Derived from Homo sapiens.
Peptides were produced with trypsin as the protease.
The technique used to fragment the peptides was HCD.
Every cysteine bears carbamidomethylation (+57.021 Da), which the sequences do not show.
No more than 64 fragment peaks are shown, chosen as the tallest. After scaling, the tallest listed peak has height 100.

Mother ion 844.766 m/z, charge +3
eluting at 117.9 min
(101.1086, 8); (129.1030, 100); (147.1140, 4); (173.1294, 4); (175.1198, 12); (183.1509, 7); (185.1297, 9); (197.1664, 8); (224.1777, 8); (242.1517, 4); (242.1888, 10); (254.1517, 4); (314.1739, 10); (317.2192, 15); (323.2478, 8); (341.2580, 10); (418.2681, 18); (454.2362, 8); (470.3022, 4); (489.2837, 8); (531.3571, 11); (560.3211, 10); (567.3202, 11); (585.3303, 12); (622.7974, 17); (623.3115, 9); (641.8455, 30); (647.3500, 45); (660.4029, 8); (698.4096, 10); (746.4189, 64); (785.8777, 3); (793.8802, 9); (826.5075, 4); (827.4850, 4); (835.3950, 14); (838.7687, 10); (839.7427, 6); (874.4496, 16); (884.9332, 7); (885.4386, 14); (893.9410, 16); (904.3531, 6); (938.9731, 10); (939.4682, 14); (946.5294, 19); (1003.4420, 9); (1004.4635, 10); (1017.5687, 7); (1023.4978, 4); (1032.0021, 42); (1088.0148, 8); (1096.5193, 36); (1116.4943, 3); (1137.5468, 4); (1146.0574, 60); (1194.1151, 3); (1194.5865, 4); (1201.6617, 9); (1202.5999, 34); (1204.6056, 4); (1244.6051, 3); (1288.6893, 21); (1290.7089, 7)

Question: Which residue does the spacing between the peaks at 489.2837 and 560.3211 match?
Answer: They sit 71.0374 apart, and that matches alanine (A) (residue mass 71.0371).

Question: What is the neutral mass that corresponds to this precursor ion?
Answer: Take the m/z, subtract 1.00728, multiply what remains by 3, and you get 2531.276 Da.

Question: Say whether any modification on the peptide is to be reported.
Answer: Modifications to report: none.

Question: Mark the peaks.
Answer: y1 +R = 175.1198; y4 +VQS = 489.2837; y5 +A = 560.3211; y6 +S = 647.3500; y7 +V = 746.4189; y9 +TV = 946.5294; y10 +A = 1017.5687; y12 +PS = 1201.6617; y13 +S = 1288.6893; y17^2+ = 874.4496; y18^2+ +E = 938.9731; y20^2+ +GE = 1032.0021; y21^2+ +E = 1096.5193; y22^2+ +V = 1146.0574; y23^2+ +L = 1202.5999; b2 +KL = 242.1888; b3 +V = 341.2580; b4 +E = 470.3022; b11 = 1244.6051; b11^2+ = 622.7974; b15^2+ = 793.8802; b17^2+ +TV = 893.9410; y8-H2O = 827.4850; y20-NH3^2+ = 1023.4978; y21-NH3^2+ = 1088.0148; y22-NH3^2+ = 1137.5468; b2-H2O = 224.1777; b3-H2O = 323.2478; b16-H2O^2+ = 835.3950; b17-H2O^2+ = 884.9332; b17-NH3^2+ = 885.4386; a1 = 101.1086; parent-H2O^3+ = 838.7687; y18^2+ isotope = 939.4682

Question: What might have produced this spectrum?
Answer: KLVEGEEGRMDSPSATVVSAVQSR (high, 99%)

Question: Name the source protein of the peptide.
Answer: Keratin, type II cytoskeletal 80 (KRT80, Q6KB66), residues 385 to 408.

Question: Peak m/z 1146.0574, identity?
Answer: The peak at m/z 1146.0574 is y22^2+: the last 22 residues (VEGEEGRMDSPSATVVSAVQSR), charge 2+.

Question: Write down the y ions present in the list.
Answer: y1, y4, y5, y6, y7, y9, y10, y12, y13, y17, y18, y20, y21, y22 and y23.

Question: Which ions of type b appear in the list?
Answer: b2, b3, b4, b11, b15 and b17.